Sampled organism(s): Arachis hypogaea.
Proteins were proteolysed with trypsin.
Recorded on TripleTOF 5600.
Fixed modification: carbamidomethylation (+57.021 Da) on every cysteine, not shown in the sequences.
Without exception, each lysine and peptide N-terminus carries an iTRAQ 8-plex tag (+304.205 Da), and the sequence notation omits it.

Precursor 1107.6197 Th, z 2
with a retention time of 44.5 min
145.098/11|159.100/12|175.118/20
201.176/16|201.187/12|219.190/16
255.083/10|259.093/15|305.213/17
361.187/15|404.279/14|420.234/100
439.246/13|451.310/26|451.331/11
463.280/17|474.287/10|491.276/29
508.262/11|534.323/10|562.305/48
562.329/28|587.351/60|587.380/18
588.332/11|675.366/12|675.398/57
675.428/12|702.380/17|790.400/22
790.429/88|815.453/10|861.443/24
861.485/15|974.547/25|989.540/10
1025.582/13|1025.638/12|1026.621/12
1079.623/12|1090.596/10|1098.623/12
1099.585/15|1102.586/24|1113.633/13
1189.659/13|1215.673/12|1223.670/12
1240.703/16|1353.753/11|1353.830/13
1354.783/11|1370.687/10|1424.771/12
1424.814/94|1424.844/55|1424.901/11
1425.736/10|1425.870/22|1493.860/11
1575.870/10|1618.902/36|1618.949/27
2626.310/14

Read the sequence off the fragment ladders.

Neutral mass 2213.225 Da (precursor m/z 1107.6197, 2+).

y series, read from the C-terminus, starting from water plus a proton (19.018):
y1 175.118: +156.100 = R
y? 587.351: +412.233 = a gap, not read here
y? 702.380: +115.029 = D
y? 815.453: +113.073 = L/I
y? 1025.582: +210.129 = a gap that may be L/I + P (this step gives no order)
y? 1353.753: +328.171 = a gap, not read here
Last y -> MH+ (whole peptide): 860.48 = a gap, not read here

b ladder, starting at 1.007 for a proton, read from the N-terminus:
b1 420.234: +419.227 = D with the terminal +304.21
b2 491.276: +71.042 = A
b3 562.305: +71.029 = A
b4 675.398: +113.093 = L/I
b5 790.429: +115.031 = a gap consistent with D
b7 974.547: +184.118 = a gap that may be A + L/I (this step gives no order)
b8 1102.586: +128.039 = Q

Across the two ladders, b 790.429 to the complement of y 1353.753: 71.06 = A
Across the two ladders, b 974.547 to the complement of y 1353.753: 113.06 = L/I
Across the two ladders, b 1102.586 to the complement of y 1025.582: 87.07 = S

The steps fix DAAL[115.031]ALQS[210.129]LD[412.233]R, where a mass stands for residues that they leave open. Read L as L or I.

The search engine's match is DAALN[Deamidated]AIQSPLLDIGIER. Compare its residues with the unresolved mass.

- N[Deamidated]: calculated 115.027, observed 115.031
- PL: calculated 210.137, observed 210.129
- IGIE: calculated 412.232, observed 412.233
Total: 2213.221 Da calculated, 2213.225 Da from the precursor.

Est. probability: 99%
Fragment assignments: 175.118 is y(1); 305.213 is whole tag; 420.234 is b(1); 463.280 is a(2); 491.276 is b(2); 534.323 is a(3); 562.305 is b(3); 587.351 is y(5); 675.398 is b(4); 702.380 is y(6); 790.429 is b(5); 815.453 is y(7); 974.547 is b(7); 1025.582 is y(9); 1098.623 is parent-H2O 2+; 1102.586 is b(8); 1189.659 is b(9); 1223.670 is y(11)-NH3; 1240.703 is y(11); 1353.753 is y(12); 1424.814 is y(13)